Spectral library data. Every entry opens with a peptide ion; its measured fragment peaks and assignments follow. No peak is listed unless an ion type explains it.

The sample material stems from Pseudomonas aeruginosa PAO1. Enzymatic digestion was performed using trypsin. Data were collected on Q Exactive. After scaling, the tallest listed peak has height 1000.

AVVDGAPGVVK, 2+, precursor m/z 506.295
```text
155.081: 155 (int(PG))
169.097: 66 (int(AP))
171.112: 751 (b2)
171.148: 67 (int(VV-CO))
187.107: 108 (int(VD-CO))
199.144: 30 (int(VV))
215.102: 137 (int(VD))
226.119: 59 (int(GAP))
228.170: 25 (y2-H2O)
244.092: 72 (int(DGA))
246.181: 185 (y2)
254.149: 354 (int(PGV))
270.180: 37 (b3)
272.124: 105 (int(VDG))
343.159: 67 (int(VDGA))
345.248: 35 (y3)
353.217: 264 (int(PGVV))
402.271: 45 (y4)
499.323: 1000 (y5)
570.359: 59 (y6)
627.381: 512 (y7)
724.395: 43 (y8-H2O)
742.407: 759 (y8)
823.464: 34 (y9-H2O)
841.476: 487 (y9)
```
Match probability: 0.99

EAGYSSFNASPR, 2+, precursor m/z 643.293
```text
173.092: 212 (a2)
175.119: 108 (y1)
183.076: 323 (b2-H2O)
201.086: 79 (b2)
255.145: 86 (y2-NH3)
258.108: 106 (b3)
272.172: 68 (y2)
359.200: 82 (y3)
430.237: 72 (y4)
544.283: 265 (y5)
691.353: 261 (y6)
778.382: 402 (y7)
865.413: 1000 (y8)
1028.468: 223 (y9)
1085.503: 299 (y10)
```
Match probability: 0.99

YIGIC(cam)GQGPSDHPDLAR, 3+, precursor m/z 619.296
```text
157.133: 103 (int(LA-CO))
175.119: 237 (y1)
185.128: 60 (int(LA))
218.059: 73 (int(C(cam)G))
246.156: 78 (y2)
249.159: 1000 (a2)
277.153: 222 (b2)
331.143: 108 (int(GIC(cam)))
334.177: 375 (b3)
346.116: 110 (int(C(cam)GQ))
359.239: 243 (y3)
504.249: 67 (y9^2+)
532.763: 222 (y10^2+)
571.317: 466 (y5)
588.269: 76 (y11-NH3^2+)
705.306: 107 (y13^2+)
708.380: 457 (y6)
790.367: 117 (y15^2+)
1007.489: 227 (y9)
1064.512: 317 (y10)
```
Match probability: 0.99